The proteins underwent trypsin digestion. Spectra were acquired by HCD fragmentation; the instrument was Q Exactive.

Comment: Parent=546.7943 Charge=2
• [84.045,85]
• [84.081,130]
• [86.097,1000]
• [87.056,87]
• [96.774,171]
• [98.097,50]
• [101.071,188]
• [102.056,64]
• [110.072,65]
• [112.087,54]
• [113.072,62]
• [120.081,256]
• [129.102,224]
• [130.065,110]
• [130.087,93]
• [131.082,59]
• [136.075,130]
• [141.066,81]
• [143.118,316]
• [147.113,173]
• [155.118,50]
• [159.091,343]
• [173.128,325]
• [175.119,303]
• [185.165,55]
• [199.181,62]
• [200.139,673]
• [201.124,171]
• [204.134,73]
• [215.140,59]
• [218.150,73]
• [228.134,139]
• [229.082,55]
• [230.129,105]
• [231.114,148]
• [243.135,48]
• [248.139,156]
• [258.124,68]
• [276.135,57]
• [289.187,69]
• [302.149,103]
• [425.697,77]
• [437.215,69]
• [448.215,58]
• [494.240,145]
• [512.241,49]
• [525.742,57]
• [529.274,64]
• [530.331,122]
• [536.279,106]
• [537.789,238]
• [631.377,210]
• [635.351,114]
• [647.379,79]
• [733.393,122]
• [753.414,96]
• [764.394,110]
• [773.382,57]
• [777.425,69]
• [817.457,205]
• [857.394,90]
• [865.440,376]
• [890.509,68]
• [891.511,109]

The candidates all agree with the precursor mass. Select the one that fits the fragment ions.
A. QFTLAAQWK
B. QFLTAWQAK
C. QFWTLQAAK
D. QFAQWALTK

Answer: C (QFWTLQAAK). The counts of b and y ions that match are 3 for A, 4 for B, 7 for C and 3 for D.

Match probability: 99%
Peak identities: 84.045 is imm Q-NH3, 84.081 is imm K-NH3, 86.097 is imm L/I, 101.071 is a1, 120.081 is imm F, 129.102 is y1-H2O, 130.087 is y1-NH3, 147.113 is y1, 159.091 is imm W, 200.139 is y2-H2O, 201.124 is y2-NH3, 218.150 is y2, 248.139 is a2, 258.124 is b2-H2O, 276.135 is b2, 289.187 is y3, 529.274 is int(WTLQ), 530.331 is y5, 537.789 is parent-H2O++, 631.377 is y6, 817.457 is y7